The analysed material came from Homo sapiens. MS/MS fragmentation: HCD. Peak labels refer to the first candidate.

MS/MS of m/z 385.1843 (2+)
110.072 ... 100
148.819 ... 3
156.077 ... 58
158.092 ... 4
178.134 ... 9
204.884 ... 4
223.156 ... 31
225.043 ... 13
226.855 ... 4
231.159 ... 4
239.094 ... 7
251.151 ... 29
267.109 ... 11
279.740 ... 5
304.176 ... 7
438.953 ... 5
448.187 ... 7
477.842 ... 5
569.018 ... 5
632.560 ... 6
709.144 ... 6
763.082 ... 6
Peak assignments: y1 = 156.077, y3 = 448.187, b2 = 251.151, y2-H2O = 267.109, b3-H2O = 304.176, a2 = 223.156, immonium H = 110.072
Ranked matches:
* HLAYEH - 0.70